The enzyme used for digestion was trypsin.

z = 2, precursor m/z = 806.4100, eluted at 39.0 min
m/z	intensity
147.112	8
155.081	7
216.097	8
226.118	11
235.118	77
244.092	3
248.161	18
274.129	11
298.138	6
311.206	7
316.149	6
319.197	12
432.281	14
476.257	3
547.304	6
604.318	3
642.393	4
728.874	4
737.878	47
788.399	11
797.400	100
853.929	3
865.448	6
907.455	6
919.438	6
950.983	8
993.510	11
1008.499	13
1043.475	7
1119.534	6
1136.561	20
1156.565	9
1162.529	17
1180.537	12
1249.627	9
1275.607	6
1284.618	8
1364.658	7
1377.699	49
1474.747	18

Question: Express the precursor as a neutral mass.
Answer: 1610.805 Da [(m/z − 1.00728) × 2].

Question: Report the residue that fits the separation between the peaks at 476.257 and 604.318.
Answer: Between the peaks lies a gap of 128.061, matching glutamine (Q), for which the residue mass is 128.059.

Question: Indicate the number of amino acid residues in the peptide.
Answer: 15 residues.

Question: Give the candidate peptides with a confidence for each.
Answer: HPGAIQTTMQDLATK
Probability correct: 99%
Close rivals: none found

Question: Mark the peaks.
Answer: 147.112 = y1 | 155.081 = internal-PG | 216.097 = internal-QD-CO | 226.118 = internal-PGA | 235.118 = b2 | 244.092 = internal-QD | 248.161 = y2 | 274.129 = b3-H2O | 319.197 = y3 | 432.281 = y4 | 476.257 = b5 | 547.304 = y5 | 604.318 = b6 | 728.874 = y14-H2O++ | 737.878 = y14++ | 788.399 = b8-H2O | 797.400 = parent-H2O++ | 907.455 = y8 | 919.438 = b9-H2O | 1008.499 = y9 | 1119.534 = y10-NH3 | 1136.561 = y10 | 1162.529 = b11-H2O | 1180.537 = b11 | 1249.627 = y11 | 1275.607 = b12-H2O | 1364.658 = b13 | 1377.699 = y13 | 1474.747 = y14

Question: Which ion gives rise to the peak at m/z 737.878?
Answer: For m/z 737.878, the assignment is y14++: the last 14 residues (PGAIQTTMQDLATK), charge 2+.